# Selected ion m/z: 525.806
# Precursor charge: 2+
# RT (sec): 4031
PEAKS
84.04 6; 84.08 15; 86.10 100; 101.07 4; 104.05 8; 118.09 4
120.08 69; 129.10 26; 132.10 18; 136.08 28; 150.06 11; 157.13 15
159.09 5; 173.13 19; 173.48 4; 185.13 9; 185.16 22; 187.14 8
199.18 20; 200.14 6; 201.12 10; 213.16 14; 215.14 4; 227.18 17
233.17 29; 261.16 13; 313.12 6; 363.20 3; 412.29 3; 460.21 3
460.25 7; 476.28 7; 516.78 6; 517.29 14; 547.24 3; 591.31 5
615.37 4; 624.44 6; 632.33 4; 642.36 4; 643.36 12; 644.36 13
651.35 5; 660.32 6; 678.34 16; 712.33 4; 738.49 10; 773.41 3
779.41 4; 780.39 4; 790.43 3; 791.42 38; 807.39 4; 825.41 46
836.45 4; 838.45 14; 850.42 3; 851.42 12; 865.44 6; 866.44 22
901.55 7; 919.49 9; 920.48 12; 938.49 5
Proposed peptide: VLAKIVNYM (confident, 99%)
PTMs: none | Chemical formula: C49H83N11O12S | Monoisotopic mass: 1049.5943 Da | Matched intensity: 30% | Observed mass: 1049.597 Da | Order taken from the database: V1-L2, A3-K4, I5-V6
Explained peaks:
- Imm-K-NH3, 84.08
- Imm-L/I, 86.10
- Imm-M, 104.05
- Imm-Y, 136.08
- y1+, 150.06
- a2+, 185.16
- b2+, 213.16
- y2+, 313.12
- b4+, 412.29
- b6+, 624.44
- b7+, 738.49
- y7+, 838.45
- b8+, 901.55

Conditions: Sample source (organism): Homo sapiens. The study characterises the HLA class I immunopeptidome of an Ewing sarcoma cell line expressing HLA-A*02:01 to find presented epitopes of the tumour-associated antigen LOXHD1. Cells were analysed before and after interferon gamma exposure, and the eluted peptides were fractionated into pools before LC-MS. Sample conditions: run type: fraction series; strain: SK-N-MC expressing HLA-A*02:01; material: cells; health: Ewing sarcoma; treatment: interferon gamma; dose: 100 IU/mL; time: 24 h; extract: HLA class I peptides (bb7.2 immunoprecipitation); fraction: 3. The peptides went into the measurement without being digested by a protease. Fragmentation was carried out by HCD, with Orbitrap Fusion as the instrument.